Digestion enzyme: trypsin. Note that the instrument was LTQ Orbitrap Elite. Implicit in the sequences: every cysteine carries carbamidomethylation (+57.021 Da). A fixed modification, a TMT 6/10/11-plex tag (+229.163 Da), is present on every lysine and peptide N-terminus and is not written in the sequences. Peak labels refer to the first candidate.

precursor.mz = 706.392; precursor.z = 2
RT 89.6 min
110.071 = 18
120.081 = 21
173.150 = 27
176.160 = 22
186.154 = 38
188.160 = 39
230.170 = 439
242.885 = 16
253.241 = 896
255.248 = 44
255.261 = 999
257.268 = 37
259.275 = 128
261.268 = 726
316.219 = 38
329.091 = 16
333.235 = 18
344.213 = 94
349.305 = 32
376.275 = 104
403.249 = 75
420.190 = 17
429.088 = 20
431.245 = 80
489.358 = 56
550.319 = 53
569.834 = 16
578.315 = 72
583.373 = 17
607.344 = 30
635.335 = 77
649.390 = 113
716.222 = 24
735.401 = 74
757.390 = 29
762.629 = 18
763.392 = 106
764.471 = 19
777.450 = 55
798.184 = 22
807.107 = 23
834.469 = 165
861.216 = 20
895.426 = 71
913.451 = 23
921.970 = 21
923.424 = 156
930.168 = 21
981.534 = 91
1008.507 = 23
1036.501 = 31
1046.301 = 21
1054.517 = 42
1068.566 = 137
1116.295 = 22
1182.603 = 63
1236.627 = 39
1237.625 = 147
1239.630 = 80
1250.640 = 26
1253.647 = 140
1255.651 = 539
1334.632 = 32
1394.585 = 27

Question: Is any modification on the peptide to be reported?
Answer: No, none.

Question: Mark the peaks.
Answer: y1 +K = 376.275, y2 +L = 489.358, y3 +C = 649.390, y4 +Q = 777.450, y5 +G = 834.469, y6 +F = 981.534, y7 +S = 1068.566, b1 +N = 344.213, b2 +S = 431.245, b3 +F = 578.315, b4 +G = 635.335, b5 +Q = 763.392, b6 +C = 923.424, b7 +L = 1036.501, a1 = 316.219, a2 = 403.249, a3 = 550.319, a4 = 607.344, a5 = 735.401, a6 = 895.426, a7 = 1008.507, int SFGQ = 420.190, imm(F) = 120.081, cleaved tag = 230.170

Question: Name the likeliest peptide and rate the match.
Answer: {"NSFGQCLK": "99%"}